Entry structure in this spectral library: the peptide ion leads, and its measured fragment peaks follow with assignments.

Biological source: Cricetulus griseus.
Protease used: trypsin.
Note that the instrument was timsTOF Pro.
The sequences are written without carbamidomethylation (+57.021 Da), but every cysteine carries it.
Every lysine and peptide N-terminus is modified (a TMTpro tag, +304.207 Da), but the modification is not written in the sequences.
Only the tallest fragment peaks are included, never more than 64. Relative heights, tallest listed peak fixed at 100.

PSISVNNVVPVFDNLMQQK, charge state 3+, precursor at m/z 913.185
120.083 14 imm. F
136.078 17
142.077 5
155.091 9
159.112 20
169.133 63
170.113 8
197.129 26
214.119 10
229.097 12
230.168 7
233.183 6
253.244 67
255.250 88
257.257 98
261.269 93
263.278 94
265.286 100
281.190 9
333.137 7
345.217 10
365.222 6
367.140 11
371.212 10
373.221 6
375.229 7
401.205 5
459.222 7 internal-PVFD
549.804 9
562.352 6 y2-NH3
573.264 8 internal-PVFDN
579.377 34 y2
602.378 34 b3
642.322 9
658.368 5
671.402 17 b4-H2O
686.352 13 internal-PVFDNL
689.414 30 b4
706.362 6
707.434 37 y3
770.470 13 b5-H2O
786.426 6
788.482 41 b5
822.390 6
838.476 43 y4
901.608 45
902.525 23 b6
985.449 13
999.568 16
1016.568 86 b7
1065.604 10 y6
1113.503 6
1115.643 81 b8
1214.707 50 b9
1337.651 6
1366.630 7
1506.789 11 y10-NH3
1523.813 52 y10
1824.013 12
1824.563 9
1827.930 6
1901.111 13
2738.628 26
3485.897 5
Confidence: 90%

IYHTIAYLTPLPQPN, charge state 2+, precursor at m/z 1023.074
110.073 19 imm. H
115.089 53
125.081 8
136.077 9 imm. Y
138.057 9
181.098 15
183.151 16
198.124 24
211.144 13
226.119 27
230.115 56 y2
251.248 55
253.242 51
257.256 54
259.266 55
261.272 60
265.284 64
267.290 71
335.128 10
349.308 9
401.242 9
408.255 10
410.240 10
436.254 11 internal-PLPQ
438.201 11 y4-NH3
455.228 78 y4
665.361 38 y6
669.379 14
682.390 11
701.410 8
716.427 7
740.906 11
766.401 10 y7
780.971 8
797.965 10
842.922 10
895.018 16
900.185 11
909.020 24
932.559 8 b5
935.466 9
949.460 8
1003.611 37
1024.789 21
1154.852 8
1166.663 29 b7
1222.258 9
1279.729 8 b8
1280.732 16
1352.768 10
1362.769 55 b9-H2O
1380.802 53 b9
1434.820 16
1477.838 27 b10
1548.918 19
1590.928 61 b11
1687.967 9 b12
1688.970 13 b12 13C
1704.997 8
1816.029 50 b13
2028.077 33
2045.137 100 parent
2048.087 30
2154.252 8
Confidence: 99%

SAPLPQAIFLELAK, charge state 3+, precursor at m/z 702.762
115.088 15
120.082 20 imm. F
157.135 3
179.167 1
183.150 2 internal-PL-CO
186.144 1
198.125 10 internal-PQ-CO
200.105 2
211.142 1 internal-PL
215.141 2
226.120 17 internal-PQ
230.170 2
233.167 4
253.244 28
255.252 37
257.258 41
259.120 2
261.159 1 internal-IF
261.272 46
263.278 49
265.284 40
281.156 2
297.155 8 internal-PQA
305.209 3
309.167 2
313.118 2
343.212 2
345.283 1
355.328 1
361.193 2
369.256 1
382.247 2
391.235 1
392.245 3 b1
410.239 1 internal-LPQA
418.304 2
445.270 1 b2-H2O
451.318 13 y1
463.283 18 b2
521.357 1
522.354 19 y2
542.326 1 b3-H2O
559.343 2
560.332 6 b3
630.448 3
635.437 13 y3
645.420 15 a4
672.414 4
673.416 100 b4
743.542 1
746.473 3 y4-H2O
764.481 13 y4
770.476 4 b5
787.493 4
869.528 2
871.512 1
877.565 8 y5
898.526 14 b6
923.533 1
969.567 28 b7
1024.636 5 y6
1054.659 1 a8
1082.649 4 b8
1137.731 2 y7
Confidence: 99%

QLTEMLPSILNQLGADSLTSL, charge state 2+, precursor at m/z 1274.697
109.029 3
155.079 8
159.100 4
161.094 5
167.084 8
171.116 7
174.131 3
185.088 16
203.067 5 internal-DS
253.237 11
255.252 13
257.242 25
261.272 14
263.263 22
265.284 20
345.235 10
401.204 3
426.201 3
433.284 4
527.248 4
545.254 3
546.368 3
557.286 4
599.275 3
635.323 6 y6
668.340 4
706.356 3 y7
763.381 16 y8
766.448 5
776.447 7 b4
781.374 3
828.461 3
876.467 18 y9
893.507 13
907.487 23 b5
914.004 3
992.578 3 a6
1009.550 3
1020.570 100 b6
1058.564 4
1118.564 8 y11
1166.130 5
1204.652 4 b8
1231.641 6 y12
1299.755 22
1317.736 12 b9
1430.818 9 b10
1528.809 3 y15
1672.932 26 b12
1758.056 3
1768.990 8 b13-NH3
1786.994 28
1843.027 19 b14
1897.039 9 b15-NH3
1915.073 5
2010.057 3
2081.081 4
2100.076 4
2117.123 4
2193.110 5
2381.265 5
2512.367 4
2530.350 15
2548.421 6
Confidence: 98%